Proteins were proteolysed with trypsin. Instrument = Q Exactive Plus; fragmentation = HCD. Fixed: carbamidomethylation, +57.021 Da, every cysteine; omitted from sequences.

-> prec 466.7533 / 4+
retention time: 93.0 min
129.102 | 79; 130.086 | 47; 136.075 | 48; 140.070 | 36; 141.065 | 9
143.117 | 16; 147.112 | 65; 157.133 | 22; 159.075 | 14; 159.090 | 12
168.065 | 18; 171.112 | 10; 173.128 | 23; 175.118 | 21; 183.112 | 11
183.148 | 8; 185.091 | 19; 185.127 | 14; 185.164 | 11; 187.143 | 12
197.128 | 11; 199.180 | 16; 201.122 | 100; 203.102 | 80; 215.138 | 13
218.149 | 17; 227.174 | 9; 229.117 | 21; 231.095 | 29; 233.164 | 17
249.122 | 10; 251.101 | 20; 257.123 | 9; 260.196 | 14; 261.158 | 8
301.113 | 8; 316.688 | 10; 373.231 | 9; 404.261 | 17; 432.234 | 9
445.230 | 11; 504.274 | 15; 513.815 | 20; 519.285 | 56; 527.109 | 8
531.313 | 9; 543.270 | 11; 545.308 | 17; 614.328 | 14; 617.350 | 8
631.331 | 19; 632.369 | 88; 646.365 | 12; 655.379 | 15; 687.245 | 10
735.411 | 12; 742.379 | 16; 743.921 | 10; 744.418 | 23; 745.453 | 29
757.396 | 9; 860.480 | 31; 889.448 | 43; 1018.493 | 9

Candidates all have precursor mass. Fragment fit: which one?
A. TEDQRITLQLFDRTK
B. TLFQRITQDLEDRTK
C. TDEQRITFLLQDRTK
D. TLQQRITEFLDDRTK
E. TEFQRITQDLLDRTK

Result: E, TEFQRITQDLLDRTK. Totals of matched b and y ions: 5 for A, 5 for B, 3 for C, 4 for D and 10 for E.

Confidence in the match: secure
Fragment ions: y5 at 632.37 | a2 at 203.10 | y1-H2O at 129.10 | y1 at 147.11 | y4 at 519.29 | y1-NH3 at 130.09 | y7 at 860.48 | b2 at 231.10 | y6 at 745.45 | y3 at 404.26 | y12-NH3++ at 735.41 | y5++ at 316.69 | y12++ at 743.92 | internal-FQR at 432.23 | y6++ at 373.23 | b6-H2O at 757.40